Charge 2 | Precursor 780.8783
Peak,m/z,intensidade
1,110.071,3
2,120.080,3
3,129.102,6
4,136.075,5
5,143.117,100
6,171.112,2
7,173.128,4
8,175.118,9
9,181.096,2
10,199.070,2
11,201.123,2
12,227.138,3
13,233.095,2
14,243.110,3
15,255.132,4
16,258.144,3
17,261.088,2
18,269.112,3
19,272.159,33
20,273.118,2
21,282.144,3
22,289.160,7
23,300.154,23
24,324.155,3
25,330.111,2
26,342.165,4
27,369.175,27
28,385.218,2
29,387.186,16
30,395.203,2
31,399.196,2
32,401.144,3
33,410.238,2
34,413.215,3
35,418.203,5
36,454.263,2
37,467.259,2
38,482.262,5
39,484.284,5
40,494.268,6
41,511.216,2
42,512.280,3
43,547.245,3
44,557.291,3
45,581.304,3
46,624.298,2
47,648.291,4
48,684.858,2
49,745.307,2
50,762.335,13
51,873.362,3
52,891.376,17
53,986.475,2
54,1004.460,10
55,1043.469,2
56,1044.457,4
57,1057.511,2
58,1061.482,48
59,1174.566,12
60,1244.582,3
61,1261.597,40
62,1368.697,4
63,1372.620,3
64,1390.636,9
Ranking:
- (cam)-LESIGLENTEENR (0.75)
- anything else (0.25)
Neutral mass: 1559.742 Da
Annotated peaks: 175.118 = y1 | 289.160 = y2 | 418.203 = y3 | 547.245 = y4 | 648.291 = y5 | 762.335 = y6 | 891.376 = y7 | 1004.460 = y8 | 1061.482 = y9 | 1174.566 = y10 | 1261.597 = y11 | 1390.636 = y12 | 171.112 = b1 | 300.154 = b2 | 387.186 = b3 | 557.291 = b5 | 745.307 = y6-17 | 873.362 = y7-18 | 1043.469 = y9-18 | 1044.457 = y9-17 | 1372.620 = y12-18 | 282.144 = b2-18 | 369.175 = b3-18 | 482.262 = b4-18 | 143.117 = a1 | 272.159 = a2 | 173.128 = int. SI-28 | 201.123 = int. SI | 258.144 = int. SIG

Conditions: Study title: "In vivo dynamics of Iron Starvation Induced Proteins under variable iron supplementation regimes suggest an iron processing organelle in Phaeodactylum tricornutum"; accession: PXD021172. Sample species: Phaeodactylum tricornutum. The sample: material: cells. The digestion used trypsin. Source instrument: Q Exactive Plus.